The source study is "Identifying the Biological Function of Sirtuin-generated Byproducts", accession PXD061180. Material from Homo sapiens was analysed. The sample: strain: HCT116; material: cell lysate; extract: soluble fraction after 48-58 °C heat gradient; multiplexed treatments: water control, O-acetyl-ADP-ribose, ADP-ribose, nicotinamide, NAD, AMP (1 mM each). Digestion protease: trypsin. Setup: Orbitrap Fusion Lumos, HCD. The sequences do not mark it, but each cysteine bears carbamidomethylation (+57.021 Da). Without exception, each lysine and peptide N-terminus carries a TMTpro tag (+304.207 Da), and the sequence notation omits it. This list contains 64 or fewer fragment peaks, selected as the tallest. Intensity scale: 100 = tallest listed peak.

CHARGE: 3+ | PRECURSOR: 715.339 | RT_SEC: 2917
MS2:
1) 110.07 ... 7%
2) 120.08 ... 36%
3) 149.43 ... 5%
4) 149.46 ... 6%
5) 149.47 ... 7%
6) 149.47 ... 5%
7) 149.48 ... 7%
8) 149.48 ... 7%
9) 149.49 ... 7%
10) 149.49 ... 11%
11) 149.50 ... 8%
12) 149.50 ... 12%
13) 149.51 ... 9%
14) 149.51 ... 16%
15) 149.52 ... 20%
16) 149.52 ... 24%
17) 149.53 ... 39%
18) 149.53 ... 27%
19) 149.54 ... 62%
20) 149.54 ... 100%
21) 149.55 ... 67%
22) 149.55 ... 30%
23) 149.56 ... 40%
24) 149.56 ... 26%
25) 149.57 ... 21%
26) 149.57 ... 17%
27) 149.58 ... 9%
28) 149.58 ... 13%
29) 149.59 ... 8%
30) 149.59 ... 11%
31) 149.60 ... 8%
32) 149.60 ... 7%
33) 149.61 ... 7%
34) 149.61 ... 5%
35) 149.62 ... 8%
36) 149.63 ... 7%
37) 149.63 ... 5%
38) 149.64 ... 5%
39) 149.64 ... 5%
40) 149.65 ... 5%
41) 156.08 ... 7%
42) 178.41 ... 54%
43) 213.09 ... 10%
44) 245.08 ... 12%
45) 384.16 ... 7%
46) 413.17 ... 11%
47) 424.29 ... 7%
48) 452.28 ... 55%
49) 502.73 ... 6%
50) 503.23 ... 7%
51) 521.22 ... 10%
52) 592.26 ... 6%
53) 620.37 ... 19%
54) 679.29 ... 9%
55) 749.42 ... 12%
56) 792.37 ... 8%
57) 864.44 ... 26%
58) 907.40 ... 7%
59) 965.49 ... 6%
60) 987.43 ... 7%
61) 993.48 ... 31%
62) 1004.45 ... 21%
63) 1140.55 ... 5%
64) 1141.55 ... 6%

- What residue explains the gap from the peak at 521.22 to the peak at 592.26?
  It works out to 71.04, which fits alanine (A) (residue mass 71.04).

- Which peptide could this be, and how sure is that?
  #1 FPAEDEFPDLSAHNNH (confidence 99%)

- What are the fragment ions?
  110.07,H immonium
120.08,F immonium
156.08,y_1
384.16,y_3
413.17,int PAED
424.29,a_1
452.28,b_1
502.73,y_9^2+
503.23,y_9^2+ iso1
521.22,y_4
592.26,y_5
620.37,b_3
679.29,y_6
749.42,b_4
792.37,y_7
864.44,b_5
907.40,y_8
965.49,a_6
987.43,y_9-NH3
993.48,b_6
1004.45,y_9
1140.55,b_7
1141.55,b_7 iso1

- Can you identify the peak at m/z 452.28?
  The ion at m/z 452.28 is b_1, corresponding to the first residue (F), charge 1+.